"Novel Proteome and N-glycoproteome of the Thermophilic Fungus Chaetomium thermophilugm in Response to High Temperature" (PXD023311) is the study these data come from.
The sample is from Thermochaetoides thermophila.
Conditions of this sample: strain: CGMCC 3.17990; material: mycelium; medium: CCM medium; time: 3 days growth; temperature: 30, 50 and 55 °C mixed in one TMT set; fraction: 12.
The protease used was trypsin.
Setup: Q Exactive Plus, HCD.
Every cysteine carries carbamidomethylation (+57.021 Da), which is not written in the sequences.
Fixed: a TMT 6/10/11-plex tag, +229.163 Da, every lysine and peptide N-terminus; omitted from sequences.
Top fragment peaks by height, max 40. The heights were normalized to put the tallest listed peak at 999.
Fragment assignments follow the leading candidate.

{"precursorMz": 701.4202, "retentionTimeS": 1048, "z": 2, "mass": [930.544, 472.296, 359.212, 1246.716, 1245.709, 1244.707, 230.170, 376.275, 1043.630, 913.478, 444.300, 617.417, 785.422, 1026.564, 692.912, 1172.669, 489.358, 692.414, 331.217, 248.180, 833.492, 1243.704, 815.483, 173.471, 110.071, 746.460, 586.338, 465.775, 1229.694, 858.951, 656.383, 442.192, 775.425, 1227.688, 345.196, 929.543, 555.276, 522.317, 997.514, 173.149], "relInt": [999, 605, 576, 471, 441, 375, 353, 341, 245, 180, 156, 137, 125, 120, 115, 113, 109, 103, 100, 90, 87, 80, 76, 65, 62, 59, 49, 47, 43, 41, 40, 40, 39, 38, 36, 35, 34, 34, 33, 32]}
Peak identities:
930.544: y(6)
472.296: b(2)
359.212: b(1)
230.170: tag ion
376.275: y(1)
1043.630: y(7)
913.478: b(6)
444.300: a(2)
617.417: y(3)
785.422: b(5)
1026.564: b(7)
692.912: prec-NH3 2+
489.358: y(2)
692.414: prec-H2O 2+
331.217: a(1)
833.492: y(5)
815.483: y(5)-H2O
746.460: y(4)
465.775: y(6) 2+
656.383: b(4)
442.192: internal PSEQ
555.276: internal PSEQI
522.317: y(7) 2+
Sequences that fit: {"ELPSEQIK": 0.99}
PTMs: only the fixed ones; Molecular formula: C57[13C]8H110N12[15N]2O19; Theoretical neutral mass: 1400.8281 Da; Precursor error: -1.6 ppm; Explained intensity: 70%; Bond coverage: 7 of 7; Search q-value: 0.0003; Source protein: Eukaryotic translation initiation factor 3 subunit J (HCR1, G0S3T4); Residues: 209-216; Species: Chaetomium thermophilum